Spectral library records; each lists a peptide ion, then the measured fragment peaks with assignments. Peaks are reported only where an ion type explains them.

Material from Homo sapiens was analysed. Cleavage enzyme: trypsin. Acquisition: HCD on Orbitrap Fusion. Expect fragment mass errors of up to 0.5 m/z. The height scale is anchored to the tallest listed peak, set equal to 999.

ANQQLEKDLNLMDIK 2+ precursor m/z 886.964
129.22/381 <y1-H2O>, 147.14/598 <y1>, 186.20/205 <b2>, 242.20/110 <y2-H2O>, 243.22/129 <y2-NH3>, 260.23/999 <y2>
297.16/174 <b3-NH3>, 314.21/316 <b3>, 375.27/351 <y3>, 425.22/147 <b4-NH3>, 442.29/300 <b4>, 506.41/261 <y4>
507.36/78 <y4 13C>, 538.35/99 <b5-NH3>, 555.33/188 <b5>, 578.02/148 <b10^2+>, 619.39/138 <y5>, 634.56/128 <b11^2+>
667.31/91 <b6-NH3>, 684.38/106 <b6>, 733.46/148 <y6>, 794.61/128 <y13^2+>, 846.54/210 <y7>, 851.63/103 <y14^2+>
927.47/184 <b8>, 961.52/319 <y8>, 962.50/131 <y8 13C>, 1040.58/162 <b9>, 1072.58/182 <y9-NH3>, 1073.57/75 <y9-NH3 13C>
1089.60/288 <y9>, 1090.61/169 <y9 13C>, 1154.58/172 <b10>, 1155.53/87 <b10 13C>, 1218.64/361 <y10>, 1219.63/224 <y10 13C>
1267.66/80 <b11>, 1331.70/292 <y11>, 1332.70/164 <y11 13C>, 1459.74/94 <y12>, 1513.67/247 <b13>, 1514.69/169 <b13 13C>
Probability: 99%